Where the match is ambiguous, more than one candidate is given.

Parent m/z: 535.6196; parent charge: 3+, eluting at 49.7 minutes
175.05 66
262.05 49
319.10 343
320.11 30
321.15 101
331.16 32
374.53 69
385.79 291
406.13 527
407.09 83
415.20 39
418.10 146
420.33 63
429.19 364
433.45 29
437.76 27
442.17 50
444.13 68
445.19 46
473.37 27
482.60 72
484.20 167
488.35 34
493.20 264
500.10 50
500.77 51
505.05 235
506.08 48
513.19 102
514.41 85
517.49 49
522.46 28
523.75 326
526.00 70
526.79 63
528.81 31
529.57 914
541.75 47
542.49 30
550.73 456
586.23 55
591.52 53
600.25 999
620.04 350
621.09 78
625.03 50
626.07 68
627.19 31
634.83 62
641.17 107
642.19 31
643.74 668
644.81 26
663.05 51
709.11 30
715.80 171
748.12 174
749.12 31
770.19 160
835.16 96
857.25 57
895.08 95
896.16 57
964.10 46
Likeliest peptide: (+229.16)-VLAQESQDVSGSR, probability 0.99
Elemental formula: C63[13C]4H114N19[15N]O25 | Monoisotopic mass: 1603.8369 Da | Bond coverage: 11 of 12 | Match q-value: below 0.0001 | Protein match: Cyclin-dependent kinase inhibitor 1B (Cdkn1b, P46414) | Protein positions: 101-113 | Neutral mass: 1603.837 Da | Stretches of unproven order: V1-L2
Explained peaks:
* 175.05 = y1
* 262.05 = y2
* 319.10 = y3
* 406.13 = y4
* 505.05 = y5
* 620.04 = y6
* 748.12 = y7
* 374.53 = y7++
* 835.16 = y8
* 418.10 = y8++
* 482.60 = y9++
* 442.17 = b2
* 513.19 = b3
* 641.17 = b4
* 321.15 = b4++
* 770.19 = b5
* 385.79 = b5++
* 857.25 = b6
* 429.19 = b6++
* 493.20 = b7++
* 550.73 = b8++
* 600.25 = b9++
* 643.74 = b10++
* 715.80 = b12++
* 484.20 = b7-H2O++
* 529.57 = parent-H2O+++
* 407.09 = y4 isotope
* 506.08 = y5 isotope
* 621.09 = y6 isotope
* 642.19 = b4 isotope
* 749.12 = y7 isotope

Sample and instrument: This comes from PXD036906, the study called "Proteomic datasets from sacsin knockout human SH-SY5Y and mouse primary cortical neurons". Organism: Mus musculus. Protein digestion was performed with trypsin. Fragment ions were generated by CID. Expect fragment mass errors of up to 0.5 m/z.